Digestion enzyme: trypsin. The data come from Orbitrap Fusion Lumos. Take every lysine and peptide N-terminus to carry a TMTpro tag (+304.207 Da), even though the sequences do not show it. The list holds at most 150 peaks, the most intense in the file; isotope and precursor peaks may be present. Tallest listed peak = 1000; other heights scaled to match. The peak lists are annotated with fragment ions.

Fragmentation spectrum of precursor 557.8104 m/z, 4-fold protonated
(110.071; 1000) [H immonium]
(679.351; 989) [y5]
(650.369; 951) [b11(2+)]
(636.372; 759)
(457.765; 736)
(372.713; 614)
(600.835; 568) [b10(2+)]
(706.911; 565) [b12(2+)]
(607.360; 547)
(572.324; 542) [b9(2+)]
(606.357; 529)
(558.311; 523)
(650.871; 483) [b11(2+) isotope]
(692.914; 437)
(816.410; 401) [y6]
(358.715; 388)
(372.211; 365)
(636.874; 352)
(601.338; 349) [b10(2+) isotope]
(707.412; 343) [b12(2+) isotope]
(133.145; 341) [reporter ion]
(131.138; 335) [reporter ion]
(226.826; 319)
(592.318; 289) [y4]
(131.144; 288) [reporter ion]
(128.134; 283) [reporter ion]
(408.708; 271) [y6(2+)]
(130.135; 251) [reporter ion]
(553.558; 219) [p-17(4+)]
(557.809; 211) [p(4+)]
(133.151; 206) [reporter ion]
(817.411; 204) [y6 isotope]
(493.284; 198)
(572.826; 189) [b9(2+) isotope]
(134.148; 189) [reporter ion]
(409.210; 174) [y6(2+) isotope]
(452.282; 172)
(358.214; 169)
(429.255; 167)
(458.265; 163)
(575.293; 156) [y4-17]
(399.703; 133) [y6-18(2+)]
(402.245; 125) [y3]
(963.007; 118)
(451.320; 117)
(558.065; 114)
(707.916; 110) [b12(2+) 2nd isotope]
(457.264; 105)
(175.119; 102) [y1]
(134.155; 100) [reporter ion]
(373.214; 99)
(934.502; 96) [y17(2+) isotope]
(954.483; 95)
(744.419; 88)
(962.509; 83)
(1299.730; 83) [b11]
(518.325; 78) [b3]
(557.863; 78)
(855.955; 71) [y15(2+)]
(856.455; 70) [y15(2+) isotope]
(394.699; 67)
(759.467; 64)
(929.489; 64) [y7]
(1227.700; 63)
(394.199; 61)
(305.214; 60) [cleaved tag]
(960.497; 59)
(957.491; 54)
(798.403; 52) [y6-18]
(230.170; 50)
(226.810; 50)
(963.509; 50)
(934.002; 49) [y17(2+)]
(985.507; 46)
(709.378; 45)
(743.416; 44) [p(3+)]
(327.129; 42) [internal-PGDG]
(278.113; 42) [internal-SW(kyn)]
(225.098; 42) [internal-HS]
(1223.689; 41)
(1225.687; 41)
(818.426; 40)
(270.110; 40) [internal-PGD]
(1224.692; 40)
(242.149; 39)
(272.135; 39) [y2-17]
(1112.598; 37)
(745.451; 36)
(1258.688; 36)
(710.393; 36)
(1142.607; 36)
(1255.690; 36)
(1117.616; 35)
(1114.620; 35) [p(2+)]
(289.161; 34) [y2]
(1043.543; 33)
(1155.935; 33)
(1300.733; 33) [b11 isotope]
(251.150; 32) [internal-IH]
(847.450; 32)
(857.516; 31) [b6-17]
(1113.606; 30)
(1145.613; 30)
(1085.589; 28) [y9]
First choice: GGVSLRPGDGVIHSW(kyn)LNR, 90%
Mods: oxidation to kynurenine on W15; Explained intensity: 57%; Cleavages seen: 11 of 17; Precursor neutral mass: 2227.212 Da; Residues whose order the peaks leave open: G2-V3, S4-D9